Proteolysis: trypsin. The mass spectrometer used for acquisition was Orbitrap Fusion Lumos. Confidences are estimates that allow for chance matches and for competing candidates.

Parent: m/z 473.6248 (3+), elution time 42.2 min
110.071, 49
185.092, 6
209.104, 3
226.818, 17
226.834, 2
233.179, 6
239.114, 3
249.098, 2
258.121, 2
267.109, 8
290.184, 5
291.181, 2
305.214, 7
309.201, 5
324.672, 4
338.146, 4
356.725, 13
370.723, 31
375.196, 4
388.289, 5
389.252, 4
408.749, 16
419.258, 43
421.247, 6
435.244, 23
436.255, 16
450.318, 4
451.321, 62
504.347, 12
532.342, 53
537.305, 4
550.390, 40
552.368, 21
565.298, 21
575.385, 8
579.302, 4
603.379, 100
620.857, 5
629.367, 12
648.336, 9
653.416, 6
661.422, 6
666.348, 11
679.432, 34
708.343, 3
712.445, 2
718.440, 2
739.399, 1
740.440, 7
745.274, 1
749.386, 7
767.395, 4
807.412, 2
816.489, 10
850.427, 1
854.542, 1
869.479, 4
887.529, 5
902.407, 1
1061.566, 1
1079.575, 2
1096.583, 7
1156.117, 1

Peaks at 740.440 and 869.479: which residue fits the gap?
The gap is 129.039, which matches glutamine (Q) with deamidation, residue mass 129.043.

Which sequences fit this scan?
#1 [TMTpro]-NIAHQ[Deamidated]VK[TMTpro] [confident]

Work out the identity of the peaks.
b_3 = 603.379, y_1 = 451.321, b_2 = 532.342, immonium H = 110.071, b_1 = 419.258, y_2 = 550.390, y_3 = 679.432, b_4^2 = 370.723, b_5^2 = 435.244, y_4^2 = 408.749, a_2 = 504.347, y_4 = 816.489, int HQ[Deamidated] = 267.109, a_3 = 575.385, cleaved tag = 305.214, b_4 = 740.440, y_3-H2O = 661.422, y_5 = 887.529, b_5 = 869.479, int AHQ[Deamidated] = 338.146, int HQ[Deamidated]-CO = 239.114, int AH = 209.104, a_4 = 712.445

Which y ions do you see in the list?
y1, y2, y3, y4 and y5.

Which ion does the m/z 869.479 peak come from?
Ion: b_5. m/z: 869.479. Corresponds to the first 5 residues (NIAHQ), charge 1+.